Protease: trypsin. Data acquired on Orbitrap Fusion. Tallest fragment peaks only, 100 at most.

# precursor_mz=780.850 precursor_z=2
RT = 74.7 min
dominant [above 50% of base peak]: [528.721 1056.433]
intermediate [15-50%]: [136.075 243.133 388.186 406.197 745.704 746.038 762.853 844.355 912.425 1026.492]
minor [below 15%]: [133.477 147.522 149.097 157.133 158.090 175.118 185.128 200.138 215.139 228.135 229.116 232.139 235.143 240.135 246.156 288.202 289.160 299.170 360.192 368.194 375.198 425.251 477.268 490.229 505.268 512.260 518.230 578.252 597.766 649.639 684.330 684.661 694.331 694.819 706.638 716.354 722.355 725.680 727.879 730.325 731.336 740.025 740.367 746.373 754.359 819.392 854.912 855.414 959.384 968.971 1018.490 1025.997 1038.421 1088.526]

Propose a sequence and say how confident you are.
{"ELYVPN[Deamidated]GGPDGGDGGR": 0.99}

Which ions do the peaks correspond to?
[(175.118, "y1"), (232.139, "y2"), (289.160, "y3"), (518.230, "y6"), (730.325, "y8"), (844.355, "y10"), (959.384, "y11"), (1056.433, "y12"), (528.721, "y12(2+)"), (578.252, "y13(2+)"), (243.133, "b2"), (406.197, "b3"), (505.268, "b4"), (158.090, "y1-NH3"), (1038.421, "y12-H2O"), (388.186, "b3-H2O"), (215.139, "a2"), (477.268, "a4"), (360.192, "int YVP"), (136.075, "immonium Y")]